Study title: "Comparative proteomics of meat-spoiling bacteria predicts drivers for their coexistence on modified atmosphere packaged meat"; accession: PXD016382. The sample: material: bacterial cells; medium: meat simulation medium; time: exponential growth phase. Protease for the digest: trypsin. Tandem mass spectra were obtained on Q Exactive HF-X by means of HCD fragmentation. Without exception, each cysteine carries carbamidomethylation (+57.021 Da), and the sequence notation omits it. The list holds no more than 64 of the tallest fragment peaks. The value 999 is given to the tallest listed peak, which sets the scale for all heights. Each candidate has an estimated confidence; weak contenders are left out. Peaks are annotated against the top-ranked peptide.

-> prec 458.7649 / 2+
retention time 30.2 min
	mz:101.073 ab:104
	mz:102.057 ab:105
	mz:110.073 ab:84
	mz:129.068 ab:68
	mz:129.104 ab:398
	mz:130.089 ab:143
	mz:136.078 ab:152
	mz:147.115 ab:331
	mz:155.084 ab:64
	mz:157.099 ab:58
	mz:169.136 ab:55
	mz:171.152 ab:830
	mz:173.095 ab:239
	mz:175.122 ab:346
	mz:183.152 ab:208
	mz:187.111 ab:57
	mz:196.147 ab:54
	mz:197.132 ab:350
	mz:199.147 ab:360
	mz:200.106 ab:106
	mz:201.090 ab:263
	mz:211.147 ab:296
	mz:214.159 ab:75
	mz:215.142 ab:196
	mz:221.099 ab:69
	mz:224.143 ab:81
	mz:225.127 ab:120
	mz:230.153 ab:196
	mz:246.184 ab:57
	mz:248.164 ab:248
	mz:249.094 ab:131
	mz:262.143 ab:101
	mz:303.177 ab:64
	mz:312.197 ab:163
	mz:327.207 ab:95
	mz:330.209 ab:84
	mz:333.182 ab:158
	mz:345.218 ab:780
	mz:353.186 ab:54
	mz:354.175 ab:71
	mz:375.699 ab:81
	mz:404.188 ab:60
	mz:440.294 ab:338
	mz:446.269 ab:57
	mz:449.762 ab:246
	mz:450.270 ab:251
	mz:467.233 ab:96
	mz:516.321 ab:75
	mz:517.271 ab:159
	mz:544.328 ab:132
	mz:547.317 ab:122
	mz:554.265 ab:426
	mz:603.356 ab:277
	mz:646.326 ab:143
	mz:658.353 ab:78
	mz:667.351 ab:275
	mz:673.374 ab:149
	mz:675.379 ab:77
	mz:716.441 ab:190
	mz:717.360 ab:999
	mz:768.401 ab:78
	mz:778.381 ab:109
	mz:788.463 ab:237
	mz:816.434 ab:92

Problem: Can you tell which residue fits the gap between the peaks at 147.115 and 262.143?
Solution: Measured gap 115.028 versus residue mass 115.027: a match to aspartate (D).

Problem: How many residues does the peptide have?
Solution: Its length is 8 residues.

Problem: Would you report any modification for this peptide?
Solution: No reportable modification.

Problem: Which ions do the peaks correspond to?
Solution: 101.07: a1, 129.10: y1-18, 130.09: y1-17, 147.12: y1, 214.16: a2, 224.14: b2-18, 225.13: b2-17, 262.14: y2, 333.18: y3, 353.19: b3-17, 446.27: y4, 449.76: p-18^2, 547.32: y5, 658.35: y6-17, 675.38: y6, 788.46: y7

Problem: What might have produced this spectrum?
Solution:
1) QLQTIADK	0.99
Further peaks fit a co-eluting peptide: M(ox)TLSYER/2 at m/z 458.22, with 175.12: y1, 249.09: b2, 467.23: y3, 554.27: y4, 667.35: y5, 768.40: y6